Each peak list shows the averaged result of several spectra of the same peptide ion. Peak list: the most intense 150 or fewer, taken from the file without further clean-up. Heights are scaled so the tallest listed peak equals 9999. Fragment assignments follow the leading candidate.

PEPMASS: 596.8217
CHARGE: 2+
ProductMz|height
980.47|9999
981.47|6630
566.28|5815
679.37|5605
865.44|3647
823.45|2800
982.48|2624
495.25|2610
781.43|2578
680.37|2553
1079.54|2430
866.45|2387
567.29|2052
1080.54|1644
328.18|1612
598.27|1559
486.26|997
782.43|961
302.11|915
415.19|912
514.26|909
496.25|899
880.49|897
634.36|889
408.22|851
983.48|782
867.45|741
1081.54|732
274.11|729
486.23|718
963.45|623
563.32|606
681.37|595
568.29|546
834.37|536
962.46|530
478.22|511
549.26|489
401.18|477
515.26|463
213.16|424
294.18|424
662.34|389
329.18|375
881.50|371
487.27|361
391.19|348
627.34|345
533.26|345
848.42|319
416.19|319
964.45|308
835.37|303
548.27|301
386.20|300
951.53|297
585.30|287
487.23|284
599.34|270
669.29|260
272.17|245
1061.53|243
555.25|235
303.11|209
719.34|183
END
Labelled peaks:
| m/z | ion |
|---|---|
| 980.47 | y8 |
| 981.47 | y8 isotope |
| 566.28 | y5 |
| 679.37 | y6 |
| 865.44 | y7 |
| 982.48 | y8 2nd isotope |
| 495.25 | y4 |
| 680.37 | y6 isotope |
| 1079.54 | y9 |
| 866.45 | y7 isotope |
| 567.29 | y5 isotope |
| 1080.54 | y9 isotope |
| 328.18 | b3 |
| 486.26 | a4 |
| 302.11 | internal DW |
| 415.19 | internal DWL |
| 514.26 | b4 |
| 496.25 | y4 isotope |
| 408.22 | y3 |
| 983.48 | y8 3rd isotope |
| 867.45 | y7 2nd isotope |
| 1081.54 | y9 2nd isotope |
| 274.11 | internal DW-28 |
| 486.23 | internal DWLA |
| 963.45 | y8-18 isotope |
| 681.37 | y6 2nd isotope |
| 568.29 | y5 2nd isotope |
| 962.46 | y8-18 |
| 478.22 | y4-17 |
| 549.26 | y5-17 |
| 401.18 | internal VDW |
| 515.26 | b4 isotope |
| 213.16 | b2 |
| 294.18 | y2 |
| 662.34 | y6-17 |
| 329.18 | b3 isotope |
| 487.27 | a4 isotope |
| 391.19 | y3-17 |
| 627.34 | b5 |
| 848.42 | y7-17 |
| 416.19 | internal DWL isotope |
| 964.45 | y8-18 2nd isotope |
| 548.27 | y5-18 |
| 386.20 | internal LASN |
| 487.23 | internal DWLA isotope |
| 599.34 | a5 |
| 1061.53 | y9-18 |
| 303.11 | internal DW isotope |
Proposed sequence: IVDWLASNFK, near certain
PTMs: none
Theoretical neutral mass: 1191.6288 Da
Explained intensity: 84%
Cleavages seen: 8 of 9

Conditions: The analysed material came from Zea mays. Fragmentation | CID.